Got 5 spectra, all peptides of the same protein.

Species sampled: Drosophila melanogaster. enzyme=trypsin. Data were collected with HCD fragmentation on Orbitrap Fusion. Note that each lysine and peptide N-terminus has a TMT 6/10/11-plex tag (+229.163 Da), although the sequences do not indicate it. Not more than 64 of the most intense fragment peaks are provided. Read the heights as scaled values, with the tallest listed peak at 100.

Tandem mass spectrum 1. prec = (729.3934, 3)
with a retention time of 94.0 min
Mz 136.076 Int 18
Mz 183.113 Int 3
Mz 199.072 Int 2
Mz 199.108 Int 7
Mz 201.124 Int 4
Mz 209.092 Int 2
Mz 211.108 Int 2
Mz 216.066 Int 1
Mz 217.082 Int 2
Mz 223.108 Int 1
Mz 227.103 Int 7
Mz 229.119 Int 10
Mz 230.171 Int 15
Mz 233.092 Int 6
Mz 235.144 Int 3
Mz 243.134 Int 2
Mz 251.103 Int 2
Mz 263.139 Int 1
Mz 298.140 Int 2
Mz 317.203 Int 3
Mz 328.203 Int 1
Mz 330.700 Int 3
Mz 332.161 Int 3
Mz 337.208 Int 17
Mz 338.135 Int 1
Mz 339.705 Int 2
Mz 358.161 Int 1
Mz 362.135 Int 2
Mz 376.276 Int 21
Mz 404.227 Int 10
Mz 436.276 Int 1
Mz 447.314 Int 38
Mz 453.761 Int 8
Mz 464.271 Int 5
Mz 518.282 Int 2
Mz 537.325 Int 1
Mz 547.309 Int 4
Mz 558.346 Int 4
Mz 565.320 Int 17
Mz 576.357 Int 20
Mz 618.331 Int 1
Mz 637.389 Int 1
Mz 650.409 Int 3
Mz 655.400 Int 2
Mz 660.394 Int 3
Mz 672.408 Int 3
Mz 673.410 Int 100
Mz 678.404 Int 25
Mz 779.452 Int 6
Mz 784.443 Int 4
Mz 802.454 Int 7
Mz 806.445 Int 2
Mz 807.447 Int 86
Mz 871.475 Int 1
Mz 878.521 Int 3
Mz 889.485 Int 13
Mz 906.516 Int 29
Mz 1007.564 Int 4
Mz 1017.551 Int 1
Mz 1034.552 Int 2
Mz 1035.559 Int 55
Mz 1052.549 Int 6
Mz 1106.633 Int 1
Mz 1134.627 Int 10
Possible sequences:
1. SFTLEVEVYSEPEAK [99%]
Explained peaks:
- y1, 376.276
- y2, 447.314
- y3, 576.357
- y4, 673.410
- y4++, 337.208
- y5, 802.454
- y6, 889.485
- y7, 1052.549
- b1, 317.203
- b2, 464.271
- b3, 565.320
- b4, 678.404
- b5, 807.447
- b6, 906.516
- b7, 1035.559
- b8, 1134.627
- y3-H2O, 558.346
- y4-H2O, 655.400
- y4-H2O++, 328.203
- y5-H2O, 784.443
- y6-H2O, 871.475
- b3-H2O, 547.309
- b4-H2O, 660.394
- b7-H2O, 1017.551
- a2, 436.276
- a3, 537.325
- a4, 650.409
- a5, 779.452
- a6, 878.521
- a7, 1007.564
- a8, 1106.633
- internal-SE-H2O, 199.072
- internal-EP-CO, 199.108
- internal-EV-CO, 201.124
- internal-EP-H2O, 209.092
- internal-EV-H2O, 211.108
- internal-SE, 217.082
- internal-YS-CO, 223.108
- internal-EP, 227.103
- internal-EV, 229.119
- internal-YS-H2O, 233.092
- internal-VY-CO, 235.144
- internal-LE, 243.134
- internal-YS, 251.103
- internal-VY, 263.139
- internal-PEA, 298.140
- internal-EVE, 358.161
- Y immonium, 136.076
- intact tag, 230.171

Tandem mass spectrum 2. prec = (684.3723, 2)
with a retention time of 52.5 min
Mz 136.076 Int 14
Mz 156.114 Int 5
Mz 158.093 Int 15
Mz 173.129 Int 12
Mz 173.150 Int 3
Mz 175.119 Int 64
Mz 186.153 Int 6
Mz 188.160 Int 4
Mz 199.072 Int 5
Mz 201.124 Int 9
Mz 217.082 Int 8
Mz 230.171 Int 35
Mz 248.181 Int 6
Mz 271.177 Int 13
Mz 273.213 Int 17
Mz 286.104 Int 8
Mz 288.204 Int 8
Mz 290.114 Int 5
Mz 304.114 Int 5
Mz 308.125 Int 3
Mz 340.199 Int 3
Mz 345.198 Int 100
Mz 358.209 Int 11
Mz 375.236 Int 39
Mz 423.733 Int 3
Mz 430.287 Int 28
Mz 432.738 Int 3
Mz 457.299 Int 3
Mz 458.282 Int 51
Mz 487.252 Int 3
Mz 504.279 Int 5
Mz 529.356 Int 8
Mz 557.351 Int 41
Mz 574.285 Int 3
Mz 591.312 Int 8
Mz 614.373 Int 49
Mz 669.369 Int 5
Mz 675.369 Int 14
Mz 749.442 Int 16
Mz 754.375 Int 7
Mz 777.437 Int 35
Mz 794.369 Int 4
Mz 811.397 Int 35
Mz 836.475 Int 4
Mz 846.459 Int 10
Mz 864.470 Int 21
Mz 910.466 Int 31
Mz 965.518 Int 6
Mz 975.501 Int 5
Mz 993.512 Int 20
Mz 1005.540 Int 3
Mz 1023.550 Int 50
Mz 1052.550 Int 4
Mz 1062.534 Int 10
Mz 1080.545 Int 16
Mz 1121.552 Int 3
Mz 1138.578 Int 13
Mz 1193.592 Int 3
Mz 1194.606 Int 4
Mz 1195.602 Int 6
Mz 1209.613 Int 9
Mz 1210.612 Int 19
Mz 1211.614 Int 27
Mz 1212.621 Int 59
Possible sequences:
1. DIVGYSESLR [99%]
Explained peaks:
- y1, 175.119
- y2, 288.204
- y3, 375.236
- y4, 504.279
- y5, 591.312
- y6, 754.375
- y7, 811.397
- y8, 910.466
- y9, 1023.550
- b1, 345.198
- b2, 458.282
- b3, 557.351
- b4, 614.373
- b5, 777.437
- b6, 864.470
- b7, 993.512
- b8, 1080.545
- y1-NH3, 158.093
- y2-NH3, 271.177
- y3-NH3, 358.209
- y4-NH3, 487.252
- y5-NH3, 574.285
- y7-NH3, 794.369
- y9-H2O, 1005.540
- b6-H2O, 846.459
- b7-H2O, 975.501
- b8-H2O, 1062.534
- a2, 430.287
- a3, 529.356
- a5, 749.442
- a6, 836.475
- a7, 965.518
- a8, 1052.550
- parent-H2O++, 675.369
- internal-SL-CO, 173.129
- internal-SE-H2O, 199.072
- internal-SL, 201.124
- internal-SE, 217.082
- internal-SES-H2O, 286.104
- internal-GYS-H2O, 290.114
- internal-SES, 304.114
- internal-GYS, 308.125
- Y immonium, 136.076
- intact tag, 230.171

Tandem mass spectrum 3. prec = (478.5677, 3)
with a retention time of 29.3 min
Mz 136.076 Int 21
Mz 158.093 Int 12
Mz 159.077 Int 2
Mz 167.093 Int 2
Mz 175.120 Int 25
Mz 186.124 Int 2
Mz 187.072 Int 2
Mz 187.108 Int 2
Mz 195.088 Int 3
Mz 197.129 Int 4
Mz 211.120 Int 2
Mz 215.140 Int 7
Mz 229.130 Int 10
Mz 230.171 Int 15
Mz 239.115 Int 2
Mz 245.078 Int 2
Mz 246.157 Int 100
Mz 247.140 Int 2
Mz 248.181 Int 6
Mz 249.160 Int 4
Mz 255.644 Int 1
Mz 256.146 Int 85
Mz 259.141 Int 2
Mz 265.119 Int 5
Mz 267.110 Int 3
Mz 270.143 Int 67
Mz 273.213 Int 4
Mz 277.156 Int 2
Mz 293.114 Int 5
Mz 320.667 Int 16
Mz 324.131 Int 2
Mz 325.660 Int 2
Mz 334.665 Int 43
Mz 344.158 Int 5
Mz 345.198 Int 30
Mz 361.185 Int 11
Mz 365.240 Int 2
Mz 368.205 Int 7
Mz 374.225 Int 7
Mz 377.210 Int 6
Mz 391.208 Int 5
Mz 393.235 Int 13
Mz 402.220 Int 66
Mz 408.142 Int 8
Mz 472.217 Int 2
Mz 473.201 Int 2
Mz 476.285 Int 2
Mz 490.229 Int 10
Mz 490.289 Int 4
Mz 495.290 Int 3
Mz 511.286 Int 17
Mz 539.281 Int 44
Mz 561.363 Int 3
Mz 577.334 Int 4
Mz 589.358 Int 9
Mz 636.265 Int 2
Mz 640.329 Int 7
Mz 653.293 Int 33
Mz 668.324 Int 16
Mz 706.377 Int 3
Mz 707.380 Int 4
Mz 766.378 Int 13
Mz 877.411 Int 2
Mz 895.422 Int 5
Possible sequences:
1. DGHEIYEDAR [99%]
Explained peaks:
- y1, 175.120
- y2, 246.157
- y3, 361.185
- y4, 490.229
- y5, 653.293
- y6, 766.378
- y7, 895.422
- b1, 345.198
- b2, 402.220
- b3, 539.281
- b3++, 270.143
- b4, 668.324
- b4++, 334.665
- b5++, 391.208
- y1-NH3, 158.093
- y2-NH3, 229.130
- y3-NH3, 344.158
- y4-H2O, 472.217
- y4-NH3, 473.201
- y5-NH3, 636.265
- y7-H2O, 877.411
- b4-H2O++, 325.660
- a2, 374.225
- a3, 511.286
- a4, 640.329
- internal-DA-CO, 159.077
- internal-GH-CO, 167.093
- internal-DA, 187.072
- internal-GH, 195.088
- internal-HE-CO, 239.115
- internal-ED, 245.078
- internal-IY-CO, 249.160
- internal-YE-CO, 265.119
- internal-HE, 267.110
- internal-IY, 277.156
- internal-YE, 293.114
- internal-GHE, 324.131
- internal-YED, 408.142
- Y immonium, 136.076
- intact tag, 230.171
Probably mixed in: YPVHETTVTR/3 at m/z 477.93, with y4 476.285, b2 490.289, y5 577.334, b3 589.358, y6 706.377

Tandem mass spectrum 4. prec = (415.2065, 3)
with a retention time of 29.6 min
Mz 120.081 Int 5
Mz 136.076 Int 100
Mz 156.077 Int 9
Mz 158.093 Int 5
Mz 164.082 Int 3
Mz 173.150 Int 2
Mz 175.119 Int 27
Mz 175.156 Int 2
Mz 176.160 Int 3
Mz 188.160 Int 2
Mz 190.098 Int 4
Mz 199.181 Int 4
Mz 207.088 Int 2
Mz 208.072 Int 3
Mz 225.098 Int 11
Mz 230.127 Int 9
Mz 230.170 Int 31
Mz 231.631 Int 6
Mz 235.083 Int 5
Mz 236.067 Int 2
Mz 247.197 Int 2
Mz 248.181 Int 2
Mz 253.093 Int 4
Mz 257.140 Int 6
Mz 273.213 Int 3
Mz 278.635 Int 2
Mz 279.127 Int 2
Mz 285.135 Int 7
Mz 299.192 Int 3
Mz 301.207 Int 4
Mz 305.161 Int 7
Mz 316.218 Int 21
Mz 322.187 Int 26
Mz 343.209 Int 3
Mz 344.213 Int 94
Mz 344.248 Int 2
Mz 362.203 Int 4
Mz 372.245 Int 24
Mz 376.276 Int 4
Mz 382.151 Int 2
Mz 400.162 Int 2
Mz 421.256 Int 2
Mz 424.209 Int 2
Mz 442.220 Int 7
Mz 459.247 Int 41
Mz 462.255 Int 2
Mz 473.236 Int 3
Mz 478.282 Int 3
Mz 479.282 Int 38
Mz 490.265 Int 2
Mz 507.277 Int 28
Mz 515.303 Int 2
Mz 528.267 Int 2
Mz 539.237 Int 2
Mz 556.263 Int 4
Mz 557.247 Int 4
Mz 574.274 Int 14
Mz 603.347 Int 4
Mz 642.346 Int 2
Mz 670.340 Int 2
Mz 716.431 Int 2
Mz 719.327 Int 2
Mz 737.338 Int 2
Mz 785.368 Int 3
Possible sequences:
1. NYYDHFR [99%]
Explained peaks:
- y1, 175.119
- y2, 322.187
- y3, 459.247
- y3++, 230.127
- y4, 574.274
- y5, 737.338
- b1, 344.213
- b2, 507.277
- b3, 670.340
- b4, 785.368
- y1-NH3, 158.093
- y2-NH3, 305.161
- y3-NH3, 442.220
- y4-H2O, 556.263
- y4-NH3, 557.247
- y4-H2O++, 278.635
- y4-NH3++, 279.127
- y5-H2O, 719.327
- a1, 316.218
- a2, 479.282
- a3, 642.346
- internal-DH-CO, 225.098
- internal-DH, 253.093
- internal-HF-CO, 257.140
- internal-HF, 285.135
- internal-DHF, 400.162
- F immonium, 120.081
- Y immonium, 136.076
- intact tag, 230.170

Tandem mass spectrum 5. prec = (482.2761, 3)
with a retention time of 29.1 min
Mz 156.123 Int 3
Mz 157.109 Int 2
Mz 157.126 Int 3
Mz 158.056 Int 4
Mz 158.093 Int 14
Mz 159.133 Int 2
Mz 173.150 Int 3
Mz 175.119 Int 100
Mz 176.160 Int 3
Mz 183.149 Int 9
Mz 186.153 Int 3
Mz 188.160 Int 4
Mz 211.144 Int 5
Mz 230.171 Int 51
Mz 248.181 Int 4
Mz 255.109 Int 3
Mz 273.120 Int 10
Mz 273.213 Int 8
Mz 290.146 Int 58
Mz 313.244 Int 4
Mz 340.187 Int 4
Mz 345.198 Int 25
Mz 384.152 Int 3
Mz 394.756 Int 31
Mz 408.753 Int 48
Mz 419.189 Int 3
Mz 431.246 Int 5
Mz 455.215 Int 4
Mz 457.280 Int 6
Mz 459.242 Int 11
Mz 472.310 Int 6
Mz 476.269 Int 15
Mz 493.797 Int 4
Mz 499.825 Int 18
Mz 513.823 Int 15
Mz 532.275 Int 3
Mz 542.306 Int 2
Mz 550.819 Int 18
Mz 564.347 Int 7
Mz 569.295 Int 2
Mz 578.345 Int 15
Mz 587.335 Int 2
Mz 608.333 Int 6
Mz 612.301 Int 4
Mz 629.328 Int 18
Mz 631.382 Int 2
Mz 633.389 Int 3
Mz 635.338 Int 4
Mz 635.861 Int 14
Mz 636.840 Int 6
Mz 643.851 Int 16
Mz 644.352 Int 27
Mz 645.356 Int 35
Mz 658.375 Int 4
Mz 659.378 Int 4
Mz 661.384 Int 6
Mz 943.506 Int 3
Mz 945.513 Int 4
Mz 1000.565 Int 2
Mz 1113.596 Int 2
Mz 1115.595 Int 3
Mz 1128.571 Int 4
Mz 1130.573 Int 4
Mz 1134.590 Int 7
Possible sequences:
1. DNKPLEDR [99%]
Explained peaks:
- y1, 175.119
- y2, 290.146
- y3, 419.189
- y4, 532.275
- y5, 629.328
- y6++, 493.797
- y7++, 550.819
- b1, 345.198
- b2, 459.242
- b3++, 408.753
- b4++, 457.280
- b5++, 513.823
- b6++, 578.345
- b7++, 635.861
- y1-H2O, 157.109
- y1-NH3, 158.093
- y2-NH3, 273.120
- y5-NH3, 612.301
- y7-NH3++, 542.306
- a2, 431.246
- internal-PL-CO, 183.149
- internal-PL, 211.144
- internal-PLE, 340.187
- internal-PLED, 455.215
- internal-NK, 472.310
- intact tag, 230.171

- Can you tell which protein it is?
  Protein Obscurin (Obsc, A8DYP0).